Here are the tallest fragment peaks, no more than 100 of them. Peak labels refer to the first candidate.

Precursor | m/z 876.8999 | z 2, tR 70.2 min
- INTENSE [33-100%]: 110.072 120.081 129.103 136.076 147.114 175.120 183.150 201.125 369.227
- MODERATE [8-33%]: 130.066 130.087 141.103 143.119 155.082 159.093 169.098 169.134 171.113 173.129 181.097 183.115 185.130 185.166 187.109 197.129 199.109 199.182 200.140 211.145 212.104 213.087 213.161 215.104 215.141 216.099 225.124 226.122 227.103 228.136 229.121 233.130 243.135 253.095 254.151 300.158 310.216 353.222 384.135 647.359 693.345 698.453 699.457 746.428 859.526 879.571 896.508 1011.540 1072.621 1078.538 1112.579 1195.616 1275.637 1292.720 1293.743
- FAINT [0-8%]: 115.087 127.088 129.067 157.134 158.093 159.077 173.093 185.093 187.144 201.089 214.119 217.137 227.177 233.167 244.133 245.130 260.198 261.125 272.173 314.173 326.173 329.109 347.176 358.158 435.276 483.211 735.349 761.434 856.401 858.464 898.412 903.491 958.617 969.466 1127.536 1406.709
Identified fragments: 175.120 is y1; 272.173 is y2; 369.227 is y3; 896.508 is y7; 1011.540 is y8; 1112.579 is y9; 1275.637 is y10; 158.093 is y1-NH3; 329.109 is b4-H2O; 136.076 is Imm-Y; 159.093 is Imm-W
Suggested sequence: DSGSMYTDWDILPPR 0.99
Modified residues: none; Chemical formula: C77H113N19O26S; Theoretical neutral mass: 1751.7825 Da; Bond coverage: 7 of 14; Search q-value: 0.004; Observed mass: 1751.785 Da

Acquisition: Digestion enzyme: trypsin. Fragmentation was carried out by HCD.